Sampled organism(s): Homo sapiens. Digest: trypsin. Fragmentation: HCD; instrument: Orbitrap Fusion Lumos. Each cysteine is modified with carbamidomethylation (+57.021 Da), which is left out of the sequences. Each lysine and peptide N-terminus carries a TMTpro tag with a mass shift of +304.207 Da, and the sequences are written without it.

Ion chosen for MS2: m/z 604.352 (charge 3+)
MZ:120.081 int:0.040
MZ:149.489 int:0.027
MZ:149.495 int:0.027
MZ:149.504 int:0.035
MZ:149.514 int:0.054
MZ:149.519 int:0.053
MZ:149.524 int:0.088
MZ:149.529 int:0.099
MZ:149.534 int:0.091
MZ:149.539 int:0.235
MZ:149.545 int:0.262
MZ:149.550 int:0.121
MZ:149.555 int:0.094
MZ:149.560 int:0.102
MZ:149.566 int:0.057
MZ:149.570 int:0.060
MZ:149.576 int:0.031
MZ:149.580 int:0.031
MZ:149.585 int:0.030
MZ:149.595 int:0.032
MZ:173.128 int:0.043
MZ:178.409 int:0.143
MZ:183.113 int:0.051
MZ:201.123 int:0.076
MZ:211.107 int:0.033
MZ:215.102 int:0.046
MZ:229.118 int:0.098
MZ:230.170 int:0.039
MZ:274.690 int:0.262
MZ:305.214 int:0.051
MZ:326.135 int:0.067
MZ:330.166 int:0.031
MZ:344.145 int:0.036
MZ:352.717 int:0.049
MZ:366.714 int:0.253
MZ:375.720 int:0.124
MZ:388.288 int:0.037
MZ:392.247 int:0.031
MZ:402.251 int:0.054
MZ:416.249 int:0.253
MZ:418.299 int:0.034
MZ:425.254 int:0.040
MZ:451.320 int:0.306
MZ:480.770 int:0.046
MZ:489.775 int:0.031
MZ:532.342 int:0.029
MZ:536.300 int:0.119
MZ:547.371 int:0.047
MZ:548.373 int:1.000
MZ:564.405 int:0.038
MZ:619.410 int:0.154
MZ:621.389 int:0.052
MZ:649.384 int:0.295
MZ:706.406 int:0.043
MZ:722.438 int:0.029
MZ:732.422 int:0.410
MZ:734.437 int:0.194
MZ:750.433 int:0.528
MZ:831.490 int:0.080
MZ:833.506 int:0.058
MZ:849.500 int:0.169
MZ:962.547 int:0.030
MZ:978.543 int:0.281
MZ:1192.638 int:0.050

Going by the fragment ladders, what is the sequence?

A precursor at m/z 604.352 with charge 3+ means a neutral mass of 1810.034 Da.

y ladder, read from the C-terminal end, beginning with water plus a proton (19.018):
y1 451.320: +432.302 = K(+304.21)
y2 548.373: +97.053 = P
y3 619.410: +71.037 = A
y4 734.437: +115.027 = D
y5 833.506: +99.069 = V
y6 962.547: +129.041 = E
From the final y ion to the whole peptide (MH+): 848.49 = an unresolved gap

Reading the b ions from the N-terminus, with a proton (1.007) as the start:
b1 392.247: +391.240 = S with the terminal +304.21
b3 536.300: +144.053 = maybe G + S; order not shown
b4 649.384: +113.084 = L/I
b5 750.433: +101.049 = T
b6 849.500: +99.067 = V
b7 978.543: +129.043 = E
b9 1192.638: +214.095 = maybe D + V; order not shown
Subtract the last b ion from the whole peptide (MH+, less water): 600.39 = an unresolved gap

Sequence with mass gaps: S<144.053>LTVEVDAPK. L is written for L/I.

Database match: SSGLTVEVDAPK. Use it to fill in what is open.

- SG: calculated 144.053, observed 144.053
Calculated mass 1810.033 Da; observed 1810.034 Da.

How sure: high
Peak identities: internal TV-CO 173.128; internal TV-H2O 183.113; internal TV 201.123; internal VE-H2O 211.107; internal VD 215.102; internal VE 229.118; y2++ 274.690; tag ion 305.214; internal EVD-H2O 326.135; internal TVE 330.166; internal EVD 344.145; b1 392.247; y1 451.320; b3 536.300; y2 548.373; y3 619.410; a4 621.389; b4 649.384; a5 722.438; b5-H2O 732.422; y4 734.437; b5 750.433; b6-H2O 831.490; y5 833.506; b6 849.500; y6 962.547; b7 978.543; b9 1192.638